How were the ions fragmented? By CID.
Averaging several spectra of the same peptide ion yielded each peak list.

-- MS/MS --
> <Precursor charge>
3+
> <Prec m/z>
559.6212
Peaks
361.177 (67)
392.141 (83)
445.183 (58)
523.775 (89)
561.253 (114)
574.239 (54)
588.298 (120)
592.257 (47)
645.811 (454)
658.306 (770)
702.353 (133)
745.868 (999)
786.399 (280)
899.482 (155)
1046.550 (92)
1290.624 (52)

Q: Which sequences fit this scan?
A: SVSIN[Deamidated]EFLKPAEGER, near certain, 99%

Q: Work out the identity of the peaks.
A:
- 361.177: y3
- 561.253: y5
- 658.306: y6
- 786.399: y7
- 899.482: y8
- 1046.550: y9
- 523.775: y9²⁺
- 588.298: y10²⁺
- 1290.624: y11
- 645.811: y11²⁺
- 702.353: y12²⁺
- 745.868: y13²⁺
- 392.141: internal N[Deamidated]EF
- 445.183: internal SIN[Deamidated]E

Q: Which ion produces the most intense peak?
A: Ion y13²⁺ is the peak at m/z 745.868: the last 13 residues (SINEFLKPAEGER), charge 2+.

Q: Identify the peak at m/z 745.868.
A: m/z 745.868, ion y13²⁺, the last 13 residues (SINEFLKPAEGER), charge 2+.

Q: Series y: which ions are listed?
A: y3, y5, y6, y7, y8, y9, y10, y11, y12 and y13.